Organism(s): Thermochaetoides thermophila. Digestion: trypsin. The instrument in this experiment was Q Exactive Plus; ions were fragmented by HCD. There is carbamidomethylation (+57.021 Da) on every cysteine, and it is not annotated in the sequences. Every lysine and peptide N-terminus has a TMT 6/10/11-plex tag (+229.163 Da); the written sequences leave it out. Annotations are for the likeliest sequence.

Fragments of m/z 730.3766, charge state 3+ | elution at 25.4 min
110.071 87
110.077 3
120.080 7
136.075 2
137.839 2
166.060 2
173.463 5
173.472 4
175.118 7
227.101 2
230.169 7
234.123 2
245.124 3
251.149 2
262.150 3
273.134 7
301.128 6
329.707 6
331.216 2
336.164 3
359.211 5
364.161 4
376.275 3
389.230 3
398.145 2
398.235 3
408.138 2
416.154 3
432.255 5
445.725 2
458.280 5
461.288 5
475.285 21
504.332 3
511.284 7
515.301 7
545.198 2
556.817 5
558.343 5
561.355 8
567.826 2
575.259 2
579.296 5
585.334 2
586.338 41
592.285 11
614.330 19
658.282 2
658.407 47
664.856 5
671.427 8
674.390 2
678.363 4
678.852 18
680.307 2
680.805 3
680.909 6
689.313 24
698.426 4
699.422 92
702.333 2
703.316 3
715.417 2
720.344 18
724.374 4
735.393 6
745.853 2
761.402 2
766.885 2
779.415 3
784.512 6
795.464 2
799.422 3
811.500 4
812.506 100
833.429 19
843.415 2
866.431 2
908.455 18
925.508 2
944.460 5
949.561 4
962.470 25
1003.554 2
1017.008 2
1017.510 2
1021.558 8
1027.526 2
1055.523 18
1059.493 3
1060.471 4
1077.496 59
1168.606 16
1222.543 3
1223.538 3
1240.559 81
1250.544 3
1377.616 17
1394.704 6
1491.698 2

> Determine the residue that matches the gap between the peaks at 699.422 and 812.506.
A residue mass of 113.084, that of leucine or isoleucine (L/I), matches the observed gap of 113.084.

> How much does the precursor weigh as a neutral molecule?
First m/z − 1.00728, then × 3: 2188.108 Da.

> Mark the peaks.
imm(H) 110.071; imm(Y) 136.075; y1 175.118; intact tag 230.169; y2-NH3 245.124; int LH 251.149; y2 262.150; int HY-CO 273.134; int HY 301.128; a1 331.216; b1 359.211; int YDE 408.138; int HYD 416.154; y4 432.255; b2 458.280; b7++ 475.285; b3 515.301; int HYDE 545.198; b8++ 556.817; a4 558.343; y5-NH3 575.259; b4 586.338; y5 592.285; b9++ 614.330; a5 671.427; b10++ 678.852; y11-H2O++ 680.307; y11-NH3++ 680.805; y11++ 689.313; b5 699.422; y6-H2O 702.333; y6-NH3 703.316; y6 720.344; p-H2O+++ 724.374; b11++ 735.393; y12++ 745.853; a6 784.512; b12++ 799.422; b6 812.506; y7 833.429; y15++ 866.431; y8-H2O 944.460; b7 949.561; y8 962.470; y9-H2O 1059.493; y9-NH3 1060.471; y9 1077.496; y10-H2O 1222.543; y10-NH3 1223.538; y10 1240.559; y11 1377.616

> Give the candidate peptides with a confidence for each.
1. EVGALLHYDEIQCGLSR, confident, 99%
Probable co-eluting peptide: AYDVTEFLPEHPGGAK, 3+, precursor 730.39. Ions: y1 376.275; y3 504.332; y4 561.355; b3 579.296; y5 658.407; b4 678.363; b5 779.415; y6 795.464; b6 908.455; y8 1021.558; b7 1055.523; b8 1168.606; b10 1394.704